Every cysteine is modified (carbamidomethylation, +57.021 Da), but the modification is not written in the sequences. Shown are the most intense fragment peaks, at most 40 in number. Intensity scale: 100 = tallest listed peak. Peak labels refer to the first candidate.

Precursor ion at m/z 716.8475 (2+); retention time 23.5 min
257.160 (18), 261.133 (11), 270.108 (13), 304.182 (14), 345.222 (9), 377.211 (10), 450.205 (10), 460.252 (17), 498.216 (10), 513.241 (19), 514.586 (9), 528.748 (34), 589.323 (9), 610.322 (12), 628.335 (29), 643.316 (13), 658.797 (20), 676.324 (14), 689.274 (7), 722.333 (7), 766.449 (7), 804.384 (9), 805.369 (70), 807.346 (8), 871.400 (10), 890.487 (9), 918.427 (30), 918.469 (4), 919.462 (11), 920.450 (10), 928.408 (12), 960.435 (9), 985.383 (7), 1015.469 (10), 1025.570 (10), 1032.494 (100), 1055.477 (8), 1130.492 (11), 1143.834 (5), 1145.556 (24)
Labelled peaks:
270.108 → b(3)-H2O+
345.222 → y(3)+
460.252 → y(4)+
498.216 → b(5)-NH3+
610.322 → b(6)-H2O+
628.335 → b(6)+
676.324 → y(6)+
805.369 → y(7)+
918.469 → y(8)+
1015.469 → y(9)-NH3+
1032.494 → y(9)+
Interpretation: DTAINLETDDLGR (0.99)
Error: -2.6 ppm
Bond coverage: 6 of 12
Precursor neutral mass: 1431.680 Da
Residues the ladder does not order: D1-I4, T8-D9, L11-R13

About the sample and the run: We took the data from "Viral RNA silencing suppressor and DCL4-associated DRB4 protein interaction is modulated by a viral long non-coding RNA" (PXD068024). The sample was taken from Nicotiana benthamiana. Sample details: material: leaf; treatment: TurboID-EYFP-p14 (bait); extract: streptavidin enrichment of biotinylated proteins; dose: 200 µM biotin; time: 40 h post-infiltration plus 6 h biotin; method: timsTOF Pro 2, DDA. Digest: trypsin.